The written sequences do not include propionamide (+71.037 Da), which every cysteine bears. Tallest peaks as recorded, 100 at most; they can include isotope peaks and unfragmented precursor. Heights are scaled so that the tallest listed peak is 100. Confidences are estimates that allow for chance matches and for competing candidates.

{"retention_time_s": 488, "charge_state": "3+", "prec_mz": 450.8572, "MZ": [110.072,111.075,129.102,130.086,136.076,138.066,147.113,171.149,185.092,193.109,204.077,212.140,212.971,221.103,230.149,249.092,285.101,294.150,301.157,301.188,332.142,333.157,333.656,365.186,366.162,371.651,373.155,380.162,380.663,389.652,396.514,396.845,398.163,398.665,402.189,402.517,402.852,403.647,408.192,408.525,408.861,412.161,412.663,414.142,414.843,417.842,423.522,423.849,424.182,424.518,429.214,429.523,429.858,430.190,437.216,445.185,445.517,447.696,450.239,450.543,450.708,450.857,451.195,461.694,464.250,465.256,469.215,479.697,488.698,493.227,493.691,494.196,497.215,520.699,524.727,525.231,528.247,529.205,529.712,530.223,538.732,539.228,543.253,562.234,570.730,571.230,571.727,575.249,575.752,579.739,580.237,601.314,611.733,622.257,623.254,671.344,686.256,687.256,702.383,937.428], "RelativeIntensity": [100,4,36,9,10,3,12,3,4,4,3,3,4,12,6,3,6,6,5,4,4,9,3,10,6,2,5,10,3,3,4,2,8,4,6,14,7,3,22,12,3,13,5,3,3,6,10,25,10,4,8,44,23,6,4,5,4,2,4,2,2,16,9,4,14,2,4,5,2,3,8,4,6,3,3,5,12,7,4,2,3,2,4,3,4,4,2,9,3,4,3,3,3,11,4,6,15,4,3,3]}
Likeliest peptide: HM(ox)ETGNHYAM(ox)K
Probability correct: 0.99
Modifications: oxidation on M2 and oxidation on M10 | Calculated monoisotopic mass: 1349.5493 Da | Intensity explained: 60% | Source protein: cAMP-dependent protein kinase catalytic subunit alpha (PRKACA, P00517) | Protein's organism: Bos taurus | Observed mass: 1349.550 Da
What each peak is:
m/z 147.113: y1 +K
m/z 294.150: y2 +M(ox)
m/z 365.186: y3 +A
m/z 528.247: y4 +Y
m/z 333.157: y5(2+) +H
m/z 937.428: y8 +TGN
m/z 469.215: y8(2+)
m/z 285.101: b2 +HM(ox)
m/z 414.142: b3 +E
m/z 686.256: b6 +TGN
m/z 412.161: b7(2+) +H
m/z 493.691: b8(2+) +Y
m/z 529.205: b9(2+) +A
m/z 129.102: y1-H2O
m/z 130.086: y1-NH3
m/z 230.149: y2-CH4SO
m/z 301.188: y3-CH4SO
m/z 464.250: y4-CH4SO
m/z 301.157: y5-CH4SO(2+)
m/z 437.216: y8-CH4SO(2+)
m/z 524.727: y9-H2O(2+)
m/z 221.103: b2-CH4SO
m/z 451.195: b4-CH4SO
m/z 249.092: b4-H2O(2+)
m/z 622.257: b6-CH4SO
m/z 403.647: b7-NH3(2+)
m/z 520.699: b9-NH3(2+)
m/z 429.523: parent-CH4SO(3+)
m/z 445.185: parent-NH3(3+)
m/z 450.857: parent(3+)
m/z 110.072: Imm-H
m/z 136.076: Imm-Y
m/z 111.075: Imm-H M+1
m/z 333.656: y5(2+) M+1
m/z 412.663: b7(2+) M+1
m/z 429.858: parent-CH4SO(3+) M+1
m/z 430.190: parent-CH4SO(3+) M+2
m/z 445.517: parent-NH3(3+) M+1
m/z 465.256: y4-CH4SO M+1
m/z 494.196: b8(2+) M+1
m/z 687.256: b6 M+1

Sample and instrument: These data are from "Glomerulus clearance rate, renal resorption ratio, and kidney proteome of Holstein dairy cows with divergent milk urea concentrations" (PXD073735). Organism: Bos taurus. Recorded for this sample: strain: German Holstein; material: kidney cortex and medulla; medium: total mixed ration, 15% crude protein. The sample was digested using trypsin. Mass spectrometer: Q Exactive HF.